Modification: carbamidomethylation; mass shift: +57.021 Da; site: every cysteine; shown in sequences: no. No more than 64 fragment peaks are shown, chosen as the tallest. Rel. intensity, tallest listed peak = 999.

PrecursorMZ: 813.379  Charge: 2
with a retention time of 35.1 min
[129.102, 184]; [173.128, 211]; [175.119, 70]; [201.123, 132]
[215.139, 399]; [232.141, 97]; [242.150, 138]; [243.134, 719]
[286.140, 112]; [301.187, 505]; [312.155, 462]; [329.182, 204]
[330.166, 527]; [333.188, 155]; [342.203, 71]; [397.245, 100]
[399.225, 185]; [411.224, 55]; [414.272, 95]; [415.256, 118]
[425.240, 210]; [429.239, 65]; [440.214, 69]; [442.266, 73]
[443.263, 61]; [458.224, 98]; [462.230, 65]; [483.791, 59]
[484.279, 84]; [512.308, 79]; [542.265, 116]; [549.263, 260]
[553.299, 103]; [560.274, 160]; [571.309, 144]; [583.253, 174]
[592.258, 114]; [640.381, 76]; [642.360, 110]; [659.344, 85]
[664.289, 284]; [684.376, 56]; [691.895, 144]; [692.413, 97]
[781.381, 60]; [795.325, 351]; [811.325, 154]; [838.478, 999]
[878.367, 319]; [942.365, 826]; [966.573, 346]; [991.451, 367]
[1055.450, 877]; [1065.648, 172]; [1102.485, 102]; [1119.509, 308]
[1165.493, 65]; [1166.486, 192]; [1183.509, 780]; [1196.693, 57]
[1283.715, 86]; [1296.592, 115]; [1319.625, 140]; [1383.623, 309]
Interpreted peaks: 173.13 is internal-SI-CO; 175.12 is y1; 201.12 is internal-SI; 215.14 is a2; 232.14 is y2; 242.15 is internal-IQ; 243.13 is b2; 312.16 is b3-H2O; 329.18 is internal-SIQ; 330.17 is b3; 333.19 is y3; 425.24 is b4-H2O; 442.27 is internal-SIQL; 458.22 is internal-ESIQ; 462.23 is y4; 549.26 is y5; 553.30 is b5-H2O; 571.31 is b5; 583.25 is y10-H2O++; 592.26 is y10++; 664.29 is y6; 781.38 is p-CH4SO++; 811.33 is y7; 878.37 is y8-CH4SO; 942.37 is y8; 991.45 is y9-CH4SO; 1055.45 is y9; 1119.51 is y10-CH4SO; 1165.49 is y10-H2O; 1166.49 is y10-NH3; 1183.51 is y10; 1296.59 is y11; 1319.63 is y12-CH4SO; 1383.62 is y12
Candidate: IESIQLMM[Oxidation]DSETGR (tentative, 55%); alternatively IESIQLM[Oxidation]MDSETGR (tentative, 45%)
The doubt is over which residue is modified.
Protein match: RNA-binding protein 39 (RBM39, Q14498)
Taxon: Homo sapiens
Precursor neutral mass: 1624.743 Da

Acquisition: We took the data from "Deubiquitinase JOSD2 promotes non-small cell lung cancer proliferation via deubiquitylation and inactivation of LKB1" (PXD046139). The origin of the sample is Homo sapiens. Sample details: material: cell lysate affinity pull-down. The proteins had been digested by trypsin. The instrument was Q Exactive Plus, and the fragmentation method was HCD.